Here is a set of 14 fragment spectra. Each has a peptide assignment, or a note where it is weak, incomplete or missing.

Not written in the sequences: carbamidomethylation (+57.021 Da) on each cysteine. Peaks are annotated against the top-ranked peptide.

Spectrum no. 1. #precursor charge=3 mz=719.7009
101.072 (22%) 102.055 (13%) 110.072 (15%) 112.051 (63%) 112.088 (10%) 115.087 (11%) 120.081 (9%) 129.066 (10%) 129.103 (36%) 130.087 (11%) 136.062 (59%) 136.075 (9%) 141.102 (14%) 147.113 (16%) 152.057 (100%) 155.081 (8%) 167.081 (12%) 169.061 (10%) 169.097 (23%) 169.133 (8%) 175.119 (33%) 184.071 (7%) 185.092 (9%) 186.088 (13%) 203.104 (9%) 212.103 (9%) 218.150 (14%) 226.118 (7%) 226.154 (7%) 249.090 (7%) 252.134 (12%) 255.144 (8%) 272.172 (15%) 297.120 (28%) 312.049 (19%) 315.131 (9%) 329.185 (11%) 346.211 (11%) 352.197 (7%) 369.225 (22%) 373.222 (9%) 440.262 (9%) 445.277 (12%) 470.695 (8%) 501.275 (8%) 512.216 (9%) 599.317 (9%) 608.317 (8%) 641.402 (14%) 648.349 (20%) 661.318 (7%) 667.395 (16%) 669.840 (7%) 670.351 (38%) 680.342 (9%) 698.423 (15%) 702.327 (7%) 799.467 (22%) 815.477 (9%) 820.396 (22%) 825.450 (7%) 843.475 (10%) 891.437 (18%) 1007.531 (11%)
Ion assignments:
* 129.103 = y1-H2O
* 369.225 = b3-NH3
* 799.467 = y8
* 101.072 = imm. Q
* 147.113 = y1
* 698.423 = y7
* 641.402 = y6
* 218.150 = y2
* 445.277 = y4
* 130.087 = y1-NH3
* 346.211 = y3
* 329.185 = y3-NH3
* 112.088 = imm. R-NH3
* 843.475 = b8-H3PO4
* 599.317 = y12-H2O²⁺
* 608.317 = y12²⁺
Possible sequences:
- RKTSTSS(+79.97)LPATM(+15.99)TGPVVQAK via the M+1 peak, 0.30
- RKTSTS(+79.97)SLPATM(+15.99)TGPVVQAK via the M+1 peak, 0.20
- RKTS(+79.97)TSSLPATM(+15.99)TGPVVQAK via the M+1 peak, 0.15
- RKTST(+79.97)SSLPATM(+15.99)TGPVVQAK via the M+1 peak, 0.10

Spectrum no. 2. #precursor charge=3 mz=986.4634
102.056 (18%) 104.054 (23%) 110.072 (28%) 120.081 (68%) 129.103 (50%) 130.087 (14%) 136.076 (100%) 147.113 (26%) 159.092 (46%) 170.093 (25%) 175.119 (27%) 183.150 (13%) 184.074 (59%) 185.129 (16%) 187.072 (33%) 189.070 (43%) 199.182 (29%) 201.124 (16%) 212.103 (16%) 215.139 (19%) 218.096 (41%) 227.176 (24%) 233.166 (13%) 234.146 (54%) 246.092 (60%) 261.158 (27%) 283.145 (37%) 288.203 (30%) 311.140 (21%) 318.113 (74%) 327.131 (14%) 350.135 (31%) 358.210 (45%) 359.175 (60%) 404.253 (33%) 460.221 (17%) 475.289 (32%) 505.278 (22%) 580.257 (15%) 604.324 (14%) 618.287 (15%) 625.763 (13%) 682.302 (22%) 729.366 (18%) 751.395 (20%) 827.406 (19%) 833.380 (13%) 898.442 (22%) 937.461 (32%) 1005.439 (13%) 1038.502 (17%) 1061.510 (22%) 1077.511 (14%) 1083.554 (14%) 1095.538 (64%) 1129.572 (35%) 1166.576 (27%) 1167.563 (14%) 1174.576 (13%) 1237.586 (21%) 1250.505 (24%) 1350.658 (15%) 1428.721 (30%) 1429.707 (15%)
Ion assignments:
* 136.076 = imm. Y
* 318.113 = b3
* 120.081 = imm. F
* 359.175 = int FPN
* 129.103 = y1-H2O
* 159.092 = imm. W
* 358.210 = y3
* 189.070 = b2
* 1129.572 = y10
* 350.135 = int GEY
* 1428.721 = y12
* 110.072 = imm. H
* 261.158 = y2
* 147.113 = y1
* 104.054 = imm. M
* 505.278 = y4
* 102.056 = imm. E
* 729.366 = y6
* 130.087 = y1-NH3
Possible sequences:
- MGEYFASDAGTLDAVWISEALSHFPNK via the M+1 peak, 0.90
Calculated mass: 2955.3749 Da | Bonds covered: 9 of 26 | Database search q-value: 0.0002 | Protein: Gamma-tocopherol methyltransferase (NCU04129, Q1K7M3) | Residues: 178-204 | Protein's organism: Neurospora crassa

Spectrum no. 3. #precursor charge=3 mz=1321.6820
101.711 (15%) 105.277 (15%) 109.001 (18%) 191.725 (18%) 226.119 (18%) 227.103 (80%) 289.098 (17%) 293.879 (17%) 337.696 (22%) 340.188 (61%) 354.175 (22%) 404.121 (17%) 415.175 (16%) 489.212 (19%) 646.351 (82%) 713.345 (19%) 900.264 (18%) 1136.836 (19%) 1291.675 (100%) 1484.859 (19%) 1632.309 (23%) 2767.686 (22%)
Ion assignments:
* 1291.675 = y12
* 646.351 = y12²⁺
* 354.175 = y3-NH3
* 713.345 = y6
* 404.121 = b4
* 289.098 = b3
Possible sequences:
- GACDLLGAMAYLDPQQLAQSLPEIIPPLTAVLNDSHK via the M+3 peak, 0.55

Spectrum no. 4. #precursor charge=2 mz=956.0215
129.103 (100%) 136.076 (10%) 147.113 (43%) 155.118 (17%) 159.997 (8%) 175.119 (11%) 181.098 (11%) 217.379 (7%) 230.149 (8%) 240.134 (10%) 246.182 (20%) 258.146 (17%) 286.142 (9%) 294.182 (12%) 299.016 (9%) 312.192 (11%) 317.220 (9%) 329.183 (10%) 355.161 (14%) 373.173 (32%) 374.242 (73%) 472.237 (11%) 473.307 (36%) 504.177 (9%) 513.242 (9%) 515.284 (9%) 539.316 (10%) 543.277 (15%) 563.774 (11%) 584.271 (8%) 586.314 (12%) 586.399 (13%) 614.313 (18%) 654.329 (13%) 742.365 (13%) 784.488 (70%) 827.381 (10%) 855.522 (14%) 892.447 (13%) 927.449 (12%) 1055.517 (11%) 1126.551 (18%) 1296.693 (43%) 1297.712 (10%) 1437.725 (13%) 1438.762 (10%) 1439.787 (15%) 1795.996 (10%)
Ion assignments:
* 129.103 = y1-H2O
* 374.242 = y4
* 784.488 = y8
* 147.113 = y1
* 473.307 = y5
* 373.173 = b3
* 246.182 = y2
* 614.313 = b6
* 1126.551 = b12
* 258.146 = b2
* 543.277 = b5
* 355.161 = b3-H2O
* 855.522 = y9
* 742.365 = b8
* 586.399 = y6
* 1437.725 = b15
* 294.182 = int PTL-H2O
* 927.449 = b10
* 472.237 = b4
* 563.774 = b12²⁺
* 1055.517 = b11
* 312.192 = int PTL
* 539.316 = int PTLVGA
* 240.134 = b2-H2O
* 286.142 = int DVA
* 317.220 = y3
* 515.284 = a5
* 230.149 = a2
Possible sequences:
- KEDVAAGAGQQAPTLVGAVK via the M+1 peak, 0.99
Calculated mass: 1909.0269 Da | Bonds covered: 15 of 19 | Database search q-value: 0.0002 | Protein: Cytochrome oxidase c assembly-domain-containing protein (NCU05551, Q7S712) | Residues: 244-263 | Protein's organism: Neurospora crassa

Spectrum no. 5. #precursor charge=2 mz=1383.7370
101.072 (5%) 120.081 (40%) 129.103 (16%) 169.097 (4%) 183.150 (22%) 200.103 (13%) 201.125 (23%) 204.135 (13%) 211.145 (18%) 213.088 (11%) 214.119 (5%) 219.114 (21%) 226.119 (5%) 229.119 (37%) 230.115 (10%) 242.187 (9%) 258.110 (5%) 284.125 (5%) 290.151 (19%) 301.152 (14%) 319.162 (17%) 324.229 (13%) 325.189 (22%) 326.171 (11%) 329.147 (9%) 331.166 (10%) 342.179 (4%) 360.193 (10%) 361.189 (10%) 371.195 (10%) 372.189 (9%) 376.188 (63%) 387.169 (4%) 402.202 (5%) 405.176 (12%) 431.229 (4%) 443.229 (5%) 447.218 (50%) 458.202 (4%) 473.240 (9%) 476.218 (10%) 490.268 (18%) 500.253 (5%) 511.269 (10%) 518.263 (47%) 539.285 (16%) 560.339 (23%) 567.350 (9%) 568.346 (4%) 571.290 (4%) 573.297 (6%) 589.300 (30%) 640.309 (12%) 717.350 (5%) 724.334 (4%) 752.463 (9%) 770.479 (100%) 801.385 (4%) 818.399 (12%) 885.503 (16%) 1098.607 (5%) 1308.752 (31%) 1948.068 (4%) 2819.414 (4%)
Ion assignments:
* 770.479 = y7
* 376.188 = b3
* 447.218 = b4
* 518.263 = b5
* 120.081 = imm. F
* 229.119 = b2
* 1308.752 = y12
* 589.300 = b6
* 201.125 = a2
* 560.339 = y5
* 325.189 = int PIN
* 183.150 = int PI-CO
* 219.114 = int FA
* 290.151 = int FAA
* 211.145 = int PI
* 490.268 = a5
* 319.162 = y3
* 129.103 = y1-H2O
* 885.503 = y8
* 539.285 = int PINVD
* 301.152 = y3-H2O
* 200.103 = int AQ
* 204.135 = y2
* 324.229 = int PIL
* 640.309 = int PINWE
* 818.399 = b8
* 326.171 = int DPI
* 213.088 = int DP
* 230.115 = int QT
* 361.189 = int FAAA
* 511.269 = int PINW
* 242.187 = int LK
* 329.147 = int NVD
* 567.350 = int PILKD
* 372.189 = int AAQT
* 752.463 = y7-H2O
* 101.072 = imm. Q
* 717.350 = b7
* 1098.607 = y10
* 214.119 = int NV
* 500.253 = b5-H2O
* 1948.068 = y17
* 342.179 = int AAAQ
* 801.385 = b8-NH3
* 571.290 = b6-H2O
Possible sequences:
- DIFAAAQTPINWEPINVDPILKDGK via the M+1 peak, 0.99
Calculated mass: 2764.4436 Da | Bonds covered: 14 of 24 | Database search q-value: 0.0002 | Protein: Isocitrate dehydrogenase [NAD] subunit 2, mitochondrial (tca-4, Q7S9K8) | Residues: 69-93 | Protein's organism: Neurospora crassa

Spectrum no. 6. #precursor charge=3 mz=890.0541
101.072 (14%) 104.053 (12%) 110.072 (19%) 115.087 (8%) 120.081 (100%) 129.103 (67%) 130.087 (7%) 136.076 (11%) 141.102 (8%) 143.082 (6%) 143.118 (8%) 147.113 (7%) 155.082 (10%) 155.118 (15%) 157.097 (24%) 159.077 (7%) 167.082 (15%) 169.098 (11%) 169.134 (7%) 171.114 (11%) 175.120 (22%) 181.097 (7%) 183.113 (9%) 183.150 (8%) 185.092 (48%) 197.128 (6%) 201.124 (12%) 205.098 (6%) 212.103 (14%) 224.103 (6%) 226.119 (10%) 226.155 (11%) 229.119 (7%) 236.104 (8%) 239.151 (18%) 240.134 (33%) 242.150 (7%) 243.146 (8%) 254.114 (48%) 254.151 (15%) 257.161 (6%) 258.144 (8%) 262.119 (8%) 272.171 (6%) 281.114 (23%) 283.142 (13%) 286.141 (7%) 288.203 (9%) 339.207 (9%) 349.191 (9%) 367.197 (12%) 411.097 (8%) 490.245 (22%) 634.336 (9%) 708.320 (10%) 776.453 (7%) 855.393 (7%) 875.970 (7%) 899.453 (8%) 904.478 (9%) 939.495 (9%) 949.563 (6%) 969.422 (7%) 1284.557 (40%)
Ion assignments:
* 120.081 = imm. F
* 254.114 = b3-H3PO4
* 1284.557 = y11
* 240.134 = int SGL-H2O
* 490.245 = y4
* 175.120 = y1
* 167.082 = b2-H3PO4
* 101.072 = imm. Q
* 104.053 = imm. M
* 367.197 = b4-H3PO4
* 708.320 = y6
* 258.144 = int SGL
* 969.422 = y8
* 855.393 = y7
Possible sequences:
- S(+79.97)PSIASDMSGLQKPSMNFSMPMSR via the M+2 peak, 0.35
- SPSIAS(+79.97)DMSGLQKPSMNFSMPMSR via the M+2 peak, 0.25
- SPSIASDMS(+79.97)GLQKPSMNFSMPMSR via the M+2 peak, 0.20
- SPS(+79.97)IASDMSGLQKPSMNFSMPMSR via the M+2 peak, 0.10
Protein: Cell cycle inhibitor Nif1 (NCU08606, V5IRB8) | Residues: 290-313 | Protein's organism: Neurospora crassa

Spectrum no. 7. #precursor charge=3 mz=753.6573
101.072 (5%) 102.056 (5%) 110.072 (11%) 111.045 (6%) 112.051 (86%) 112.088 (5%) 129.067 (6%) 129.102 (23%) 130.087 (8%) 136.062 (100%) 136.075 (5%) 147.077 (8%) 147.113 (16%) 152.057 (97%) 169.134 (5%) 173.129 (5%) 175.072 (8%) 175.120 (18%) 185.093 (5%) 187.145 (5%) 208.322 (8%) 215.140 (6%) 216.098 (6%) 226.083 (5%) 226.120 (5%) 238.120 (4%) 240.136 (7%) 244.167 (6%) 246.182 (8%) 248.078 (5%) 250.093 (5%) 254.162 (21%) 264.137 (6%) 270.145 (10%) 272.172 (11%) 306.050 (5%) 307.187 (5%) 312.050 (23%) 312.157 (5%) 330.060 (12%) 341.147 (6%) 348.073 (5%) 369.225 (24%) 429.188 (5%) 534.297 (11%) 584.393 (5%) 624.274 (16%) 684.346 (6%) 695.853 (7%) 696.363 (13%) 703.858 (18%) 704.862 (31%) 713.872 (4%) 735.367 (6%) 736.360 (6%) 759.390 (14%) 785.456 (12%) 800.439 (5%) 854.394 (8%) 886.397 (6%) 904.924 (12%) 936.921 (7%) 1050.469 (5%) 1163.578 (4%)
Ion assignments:
* 369.225 = y3
* 254.162 = y2-H2O
* 175.120 = y1
* 759.390 = y7-H3PO4
* 110.072 = imm. H
* 272.172 = y2
* 270.145 = b3-H2O
* 175.072 = b2
* 147.077 = a2
* 936.921 = y17-H3PO4²⁺
* 886.397 = y16-H3PO4²⁺
* 102.056 = imm. E
* 136.075 = imm. Y
* 112.088 = imm. R-NH3
* 429.188 = y7²⁺
Possible sequences:
- SSITGYGREDM(+15.99)STPSHS(+79.97)PPR via the M+1 peak, 0.65
- SSITGYGREDM(+15.99)STPS(+79.97)HSPPR via the M+1 peak, 0.20
Protein: M protein, serotype 2.1 (NCU08962, Q7S7F2) | Residues: 590-609 | Protein's organism: Neurospora crassa

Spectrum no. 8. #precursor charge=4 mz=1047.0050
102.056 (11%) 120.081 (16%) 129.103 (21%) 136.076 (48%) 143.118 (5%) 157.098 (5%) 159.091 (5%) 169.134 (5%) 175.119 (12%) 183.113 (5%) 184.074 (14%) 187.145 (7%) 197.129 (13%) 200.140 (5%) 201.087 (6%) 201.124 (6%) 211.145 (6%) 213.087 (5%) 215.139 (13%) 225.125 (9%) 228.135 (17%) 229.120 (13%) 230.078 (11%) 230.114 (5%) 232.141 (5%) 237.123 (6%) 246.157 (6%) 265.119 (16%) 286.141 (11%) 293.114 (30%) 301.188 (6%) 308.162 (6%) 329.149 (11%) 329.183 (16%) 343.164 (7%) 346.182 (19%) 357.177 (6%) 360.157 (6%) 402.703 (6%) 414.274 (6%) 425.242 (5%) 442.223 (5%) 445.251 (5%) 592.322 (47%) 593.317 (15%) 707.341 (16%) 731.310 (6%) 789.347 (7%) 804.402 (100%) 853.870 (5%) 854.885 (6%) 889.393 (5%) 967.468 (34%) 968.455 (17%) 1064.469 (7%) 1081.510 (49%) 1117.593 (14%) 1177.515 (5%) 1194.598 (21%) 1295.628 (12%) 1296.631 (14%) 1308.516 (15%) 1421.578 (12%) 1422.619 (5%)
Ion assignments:
* 804.402 = y7
* 1081.510 = y9
* 136.076 = imm. Y
* 592.322 = y5
* 967.468 = y8
* 293.114 = b2
* 129.103 = int VG-CO
* 1194.598 = y10
* 346.182 = y3
* 228.135 = int NI
* 265.119 = a2
* 707.341 = y6
* 120.081 = imm. F
* 329.183 = int TLN
* 1308.516 = b11
* 1296.631 = y11+i
* 229.120 = int EV
* 215.139 = int LT
* 197.129 = int LT-H2O
* 1295.628 = y11
* 175.119 = y1
* 286.141 = int EVG
* 102.056 = imm. E
* 230.078 = int DN
* 789.347 = b14²⁺
* 187.145 = int LT-CO
* 1064.469 = y9-NH3
* 201.087 = int EA
* 201.124 = int VT
* 357.177 = int GVEA
* 731.310 = b13-NH3²⁺
* 360.157 = int PDF
* 402.703 = y7²⁺
* 200.140 = int NI-CO
* 889.393 = b16²⁺
* 213.087 = int PD
* 230.114 = int TGA
* 853.870 = b15²⁺
* 445.251 = y4
* 232.141 = y2
* 157.098 = int VG
* 183.113 = int VT-H2O
Possible sequences:
- YEVGNQDHSFMLGVEAVDNIVTGAVELTLNYPDFVNGR via the M+2 peak, 0.50
- YEVGNQDHSFMLGVEAVDN(+0.98)IVTGAVELTLNYPDFVNGR via the M+1 peak, 0.35
Protein: UDP-galactopyranose mutase (NCU01824, Q1K582) | Residues: 451-488 | Protein's organism: Neurospora crassa

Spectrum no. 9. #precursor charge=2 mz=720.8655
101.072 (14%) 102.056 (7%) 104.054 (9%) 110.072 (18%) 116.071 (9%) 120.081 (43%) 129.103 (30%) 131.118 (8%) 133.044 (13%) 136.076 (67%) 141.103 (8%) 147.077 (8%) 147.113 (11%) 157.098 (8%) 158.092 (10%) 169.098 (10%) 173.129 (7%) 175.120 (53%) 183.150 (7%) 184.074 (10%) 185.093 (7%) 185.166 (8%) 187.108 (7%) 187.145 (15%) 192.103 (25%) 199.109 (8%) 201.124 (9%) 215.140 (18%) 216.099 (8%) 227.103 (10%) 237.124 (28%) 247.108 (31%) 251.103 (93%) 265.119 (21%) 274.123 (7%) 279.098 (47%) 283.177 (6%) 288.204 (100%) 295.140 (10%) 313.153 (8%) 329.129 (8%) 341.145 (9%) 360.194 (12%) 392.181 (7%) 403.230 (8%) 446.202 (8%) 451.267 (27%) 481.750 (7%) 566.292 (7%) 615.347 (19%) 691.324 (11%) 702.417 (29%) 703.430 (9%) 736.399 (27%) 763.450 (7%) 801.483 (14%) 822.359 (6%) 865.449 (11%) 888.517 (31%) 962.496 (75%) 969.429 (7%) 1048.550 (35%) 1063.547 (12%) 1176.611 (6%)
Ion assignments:
* 288.204 = y2
* 251.103 = a2
* 136.076 = imm. Y
* 175.120 = y1
* 279.098 = b2
* 1048.550 = y9
* 888.517 = y8
* 702.417 = y6
* 801.483 = y7
* 133.044 = imm. C(cam)
* 158.092 = y1-NH3
* 169.098 = int SV-H2O
* 403.230 = y3
* 187.108 = int SV
* 392.181 = b3
* 274.123 = int IC
Possible sequences:
- DYICSVSVIDLR via the M+1 peak, 0.99
Calculated mass: 1438.7126 Da | Bonds covered: 8 of 11 | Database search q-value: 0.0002 | Protein: Sterol-4-alpha-carboxylate 3-dehydrogenase ERG26, decarboxylating (NCU02693, Q7SH36) | Residues: 32-43 | Protein's organism: Neurospora crassa

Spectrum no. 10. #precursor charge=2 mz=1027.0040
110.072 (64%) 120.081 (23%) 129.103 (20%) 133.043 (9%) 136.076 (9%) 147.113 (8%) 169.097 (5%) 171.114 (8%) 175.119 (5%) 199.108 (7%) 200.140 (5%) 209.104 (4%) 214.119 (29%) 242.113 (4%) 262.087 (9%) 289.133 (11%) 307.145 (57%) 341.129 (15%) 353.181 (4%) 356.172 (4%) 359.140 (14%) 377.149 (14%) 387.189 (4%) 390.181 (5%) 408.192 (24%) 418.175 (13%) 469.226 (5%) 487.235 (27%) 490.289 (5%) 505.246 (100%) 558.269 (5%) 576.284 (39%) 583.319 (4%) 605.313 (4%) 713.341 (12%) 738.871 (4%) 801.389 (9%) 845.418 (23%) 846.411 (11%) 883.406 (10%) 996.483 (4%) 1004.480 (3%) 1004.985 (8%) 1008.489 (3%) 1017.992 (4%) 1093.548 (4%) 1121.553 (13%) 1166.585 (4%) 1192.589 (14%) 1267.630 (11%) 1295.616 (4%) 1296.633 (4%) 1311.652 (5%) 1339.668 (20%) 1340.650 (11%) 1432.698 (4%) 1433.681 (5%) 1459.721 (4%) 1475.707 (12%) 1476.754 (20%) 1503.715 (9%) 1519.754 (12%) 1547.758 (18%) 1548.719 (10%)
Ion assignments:
* 505.246 = y4
* 110.072 = imm. H
* 307.145 = y2
* 576.284 = y5
* 487.235 = y4-H2O
* 408.192 = y3
* 845.418 = b7
* 120.081 = imm. F
* 1476.754 = b12
* 1339.668 = b11
* 129.103 = y1-H2O
* 1547.758 = b13
* 341.129 = int PTC-H2O
* 359.140 = int PTC
* 1192.589 = b10
* 1121.553 = b9
* 713.341 = y6
* 289.133 = y2-H2O
* 133.043 = imm. C(cam)
* 136.076 = imm. Y
* 262.087 = int TC
* 171.114 = a2
* 147.113 = y1
* 199.108 = b2
* 558.269 = y5-H2O
* 390.181 = y3-H2O
* 169.097 = int AP
* 209.104 = int HA
* 1017.992 = precursor-NH3²⁺
* 1459.721 = b12-NH3
* 356.172 = int AFH
* 583.319 = b5
* 738.871 = b12²⁺
* 1008.489 = b8
Possible sequences:
- TPLDRFDYLAFHAPTCK via the M+1 peak, 0.99
Calculated mass: 2050.9935 Da | Bonds covered: 12 of 16 | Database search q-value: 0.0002 | Protein: Hydroxymethylglutaryl-CoA synthase (NCU03922, Q1K5Z3) | Residues: 246-262 | Protein's organism: Neurospora crassa

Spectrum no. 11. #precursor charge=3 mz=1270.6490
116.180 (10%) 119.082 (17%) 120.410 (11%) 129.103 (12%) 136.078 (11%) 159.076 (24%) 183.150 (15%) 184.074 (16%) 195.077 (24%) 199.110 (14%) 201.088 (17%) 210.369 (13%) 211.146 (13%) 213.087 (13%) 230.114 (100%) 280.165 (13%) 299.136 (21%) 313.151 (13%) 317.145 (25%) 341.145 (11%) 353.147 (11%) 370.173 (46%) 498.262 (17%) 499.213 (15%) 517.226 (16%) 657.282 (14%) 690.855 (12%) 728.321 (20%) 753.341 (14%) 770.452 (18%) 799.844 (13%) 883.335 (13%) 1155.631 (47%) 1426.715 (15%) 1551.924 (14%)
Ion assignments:
* 230.114 = b2
* 370.173 = b4-H2O
* 317.145 = b3
* 159.076 = int SA
* 299.136 = b3-H2O
* 728.321 = b8-H2O
* 770.452 = y7
* 201.088 = int AE
* 517.226 = b5
* 499.213 = b5-H2O
* 183.150 = int PL-CO
* 657.282 = b7-H2O
* 211.146 = int PL
* 213.087 = b2-NH3
* 129.103 = y1-H2O
Possible sequences:
- TQSAETGAPLPTVEAVDQLVQSMIADGSLQGAIERPK via the M+2 peak, 0.40
- TQSAETGAPLPTVEAVDQ(+0.98)LVQSMIADGSLQGAIERPK via the M+1 peak, 0.10
- TQSAETGAPLPTVEAVDQLVQ(+0.98)SMIADGSLQGAIERPK via the M+1 peak, 0.10

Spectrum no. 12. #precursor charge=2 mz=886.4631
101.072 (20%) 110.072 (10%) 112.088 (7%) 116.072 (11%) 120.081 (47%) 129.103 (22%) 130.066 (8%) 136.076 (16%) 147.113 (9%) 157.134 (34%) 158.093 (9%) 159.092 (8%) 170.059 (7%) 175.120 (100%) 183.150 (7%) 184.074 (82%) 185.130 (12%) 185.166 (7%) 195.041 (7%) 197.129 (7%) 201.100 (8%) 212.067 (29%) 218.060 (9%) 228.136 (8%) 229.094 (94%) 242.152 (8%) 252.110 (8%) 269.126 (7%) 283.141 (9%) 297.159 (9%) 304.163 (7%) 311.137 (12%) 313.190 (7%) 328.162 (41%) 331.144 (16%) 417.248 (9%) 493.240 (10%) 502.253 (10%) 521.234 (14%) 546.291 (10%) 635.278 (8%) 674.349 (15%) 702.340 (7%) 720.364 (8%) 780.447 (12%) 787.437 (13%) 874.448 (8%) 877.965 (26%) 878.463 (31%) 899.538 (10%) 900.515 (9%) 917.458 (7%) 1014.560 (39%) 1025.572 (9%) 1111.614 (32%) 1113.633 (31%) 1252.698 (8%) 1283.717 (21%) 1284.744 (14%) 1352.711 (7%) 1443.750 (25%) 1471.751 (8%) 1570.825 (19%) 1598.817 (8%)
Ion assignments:
* 175.120 = y1
* 229.094 = b2
* 328.162 = b3
* 1014.560 = y8
* 1113.633 = y9
* 212.067 = b2-NH3
* 1443.750 = y12
* 101.072 = imm. Q
* 331.144 = int CGL
* 674.349 = y5
* 787.437 = y6
* 311.137 = b3-NH3
* 546.291 = y4
* 900.515 = y7
* 218.060 = int CG
* 417.248 = y3
* 158.093 = y1-NH3
* 201.100 = a2
* 242.152 = int LQ
* 228.136 = int NL
* 304.163 = y2
* 112.088 = imm. R-NH3
Possible sequences:
- NNVCGLVNLLQELER via the M+1 peak, 0.99
Calculated mass: 1769.9094 Da | Bonds covered: 11 of 14 | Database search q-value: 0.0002 | Protein: Udp-glucose 4-epimerase (NCU05133, Q1K5A4) | Residues: 199-213 | Protein's organism: Neurospora crassa

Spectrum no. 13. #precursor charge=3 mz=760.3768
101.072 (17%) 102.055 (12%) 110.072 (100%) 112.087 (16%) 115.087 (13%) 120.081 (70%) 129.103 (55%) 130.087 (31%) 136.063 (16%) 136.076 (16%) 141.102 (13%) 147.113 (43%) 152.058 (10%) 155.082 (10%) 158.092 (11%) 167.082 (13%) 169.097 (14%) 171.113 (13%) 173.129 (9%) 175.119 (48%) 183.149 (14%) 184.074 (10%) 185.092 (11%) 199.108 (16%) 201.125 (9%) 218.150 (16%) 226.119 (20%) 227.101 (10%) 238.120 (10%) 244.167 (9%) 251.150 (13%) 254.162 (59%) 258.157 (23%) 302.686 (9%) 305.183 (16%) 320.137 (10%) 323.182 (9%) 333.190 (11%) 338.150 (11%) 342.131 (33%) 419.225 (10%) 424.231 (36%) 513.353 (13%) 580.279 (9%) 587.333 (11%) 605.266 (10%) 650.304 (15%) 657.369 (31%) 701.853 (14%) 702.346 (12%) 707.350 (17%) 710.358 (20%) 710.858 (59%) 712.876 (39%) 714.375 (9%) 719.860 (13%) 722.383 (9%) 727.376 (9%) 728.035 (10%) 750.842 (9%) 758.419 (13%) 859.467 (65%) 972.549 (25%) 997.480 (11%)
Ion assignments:
* 110.072 = imm. H
* 859.467 = y8
* 254.162 = b2
* 175.119 = y1
* 657.369 = y6
* 972.549 = y9
* 101.072 = imm. Q
* 112.087 = imm. R-NH3
* 758.419 = y7
* 333.190 = y3
* 158.092 = y1-NH3
* 727.376 = precursor-H3PO4³⁺
* 323.182 = b3-H3PO4
Possible sequences:
- RPS(+79.97)M(+15.99)LVSQSSHLTTPQVASR via the M+1 peak, 0.30
- RPSM(+15.99)LVSQSS(+79.97)HLTTPQVASR via the M+1 peak, 0.15
- RPSM(+15.99)LVSQS(+79.97)SHLTTPQVASR via the M+1 peak, 0.10
- RPSM(+15.99)LVS(+79.97)QSSHLTTPQVASR via the M+1 peak, 0.10

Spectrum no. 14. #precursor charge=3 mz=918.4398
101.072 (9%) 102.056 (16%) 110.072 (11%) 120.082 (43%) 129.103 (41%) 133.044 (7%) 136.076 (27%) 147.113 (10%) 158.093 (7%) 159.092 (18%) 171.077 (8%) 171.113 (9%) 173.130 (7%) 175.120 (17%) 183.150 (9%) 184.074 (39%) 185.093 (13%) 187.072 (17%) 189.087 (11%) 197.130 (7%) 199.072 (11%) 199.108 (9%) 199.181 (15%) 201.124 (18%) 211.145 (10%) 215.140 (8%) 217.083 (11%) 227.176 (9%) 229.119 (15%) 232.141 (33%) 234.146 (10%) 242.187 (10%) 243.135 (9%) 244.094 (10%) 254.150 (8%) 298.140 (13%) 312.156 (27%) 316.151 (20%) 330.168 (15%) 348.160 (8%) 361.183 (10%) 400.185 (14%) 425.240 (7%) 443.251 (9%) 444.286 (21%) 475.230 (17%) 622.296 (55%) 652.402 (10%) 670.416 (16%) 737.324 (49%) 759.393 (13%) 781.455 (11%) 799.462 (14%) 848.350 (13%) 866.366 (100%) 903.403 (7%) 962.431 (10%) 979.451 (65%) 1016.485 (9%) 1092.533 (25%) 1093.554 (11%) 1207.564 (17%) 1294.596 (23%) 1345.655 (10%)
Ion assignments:
* 866.366 = y7
* 979.451 = y8
* 622.296 = y5
* 737.324 = y6
* 120.082 = imm. F
* 232.141 = y2
* 312.156 = b3-H2O
* 1092.533 = y9
* 1294.596 = y11
* 316.151 = int VES
* 201.124 = int SI
* 175.120 = y1
* 1207.564 = y10
* 187.072 = int GE
* 475.230 = y4
* 102.056 = a1
* 670.416 = b6
* 229.119 = int VE
* 330.168 = b3
* 199.181 = int IL-CO
* 799.462 = b7
* 848.350 = y7-H2O
* 298.140 = int VES-H2O
* 781.455 = b7-H2O
* 199.072 = b2-H2O
* 217.083 = b2
* 189.087 = a2
* 242.187 = int LK
* 361.183 = y3
* 1345.655 = b13
* 244.094 = int NE
* 652.402 = b6-H2O
* 962.431 = y8-NH3
* 443.251 = b4
* 227.176 = int IL
* 243.135 = int EL
* 215.140 = int EL-CO
* 425.240 = b4-H2O
* 158.093 = y1-NH3
* 173.130 = int SI-CO
Possible sequences:
- ESILKVESTGDGELSDLIEDFNEGR via the M+1 peak, 0.99
Calculated mass: 2751.3087 Da | Bonds covered: 17 of 24 | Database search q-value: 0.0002 | Protein: Actin binding protein (NCU10073, Q7S016) | Residues: 56-80 | Protein's organism: Neurospora crassa

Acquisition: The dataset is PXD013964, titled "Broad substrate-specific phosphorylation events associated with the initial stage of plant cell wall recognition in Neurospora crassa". Sample source (organism): Neurospora crassa. Digestion: trypsin. Mass spectrometer: Q Exactive.